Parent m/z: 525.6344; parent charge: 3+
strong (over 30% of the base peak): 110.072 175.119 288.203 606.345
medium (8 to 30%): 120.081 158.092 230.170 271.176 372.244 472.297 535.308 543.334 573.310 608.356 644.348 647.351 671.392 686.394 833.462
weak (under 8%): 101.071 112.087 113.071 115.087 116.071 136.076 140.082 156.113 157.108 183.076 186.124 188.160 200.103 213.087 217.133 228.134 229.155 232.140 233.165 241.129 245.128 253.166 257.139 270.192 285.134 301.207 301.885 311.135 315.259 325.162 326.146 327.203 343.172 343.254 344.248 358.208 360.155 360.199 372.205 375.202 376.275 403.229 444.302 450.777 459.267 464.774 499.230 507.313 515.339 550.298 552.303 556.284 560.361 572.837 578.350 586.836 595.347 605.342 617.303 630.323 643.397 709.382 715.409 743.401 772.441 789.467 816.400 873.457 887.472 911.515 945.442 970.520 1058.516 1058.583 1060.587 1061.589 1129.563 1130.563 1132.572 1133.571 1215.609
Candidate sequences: {"(tmt)-LEAQTRPFDIR": 0.99}
Modified residues: a TMT 6/10/11-plex tag on the N-terminus; Formula: C67[13C]4H116N19[15N]O20; Theoretical neutral mass: 1573.8779 Da; Precursor mass error: +2.2 ppm; Share of listed intensity explained: 50%; Bond coverage: 10 of 10; Observed mass: 1573.881 Da; Residues the ladder does not order: none
Assigned peaks: 101.071 = imm(Q), 112.087 = imm(R-NH3), 120.081 = imm(F), 157.108 = y1-H2O, 158.092 = y1-NH3, 175.119 = y1, 200.103 = int AQ, 217.133 = int PF-CO, 230.170 = cleaved tag, 245.128 = int PF, 270.192 = y2-H2O, 271.176 = y2-NH3, 288.203 = y2, 315.259 = a1, 343.254 = b1, 360.155 = int PFD, 403.229 = y3, 444.302 = a2, 464.774 = b6++, 472.297 = b2, 515.339 = a3, 543.334 = b3, 550.298 = y4, 552.303 = y9++, 586.836 = b8++, 630.323 = y5-NH3, 643.397 = a4, 644.348 = b9++, 647.351 = y5, 671.392 = b4, 772.441 = b5, 887.472 = y7-NH3, 911.515 = b6-NH3, 1215.609 = y10-NH3
Probable second peptide in the scan: (tmt)-AAYAHFLNVQGR [z=3] - 232.140 = y2, 360.199 = y3, 372.244 = b2, 459.267 = y4, 535.308 = b3, 573.310 = y5, 606.345 = b4, 686.394 = y6, 743.401 = b5, 833.462 = y7, 970.520 = y8

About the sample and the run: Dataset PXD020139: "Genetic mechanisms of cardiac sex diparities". Origin (species): Mus musculus. Hearts lysed with or without subcellular fractionation, reduced (TCEP), alkylated (CAM), methanol/chloroform precipitated, trypsin digested, TMT 10-plex labelled (adult) or label-free (e9.5), StageTip or high-pH reversed-phase fractionated into 10 fractions, LC-MS/MS on Q Exactive HF. Sample conditions: material: heart; mixed conditions: sexes and strains or genotypes in one TMT set; fraction: 3. enzyme=trypsin. The instrument was Q Exactive HF, and the fragmentation method was HCD.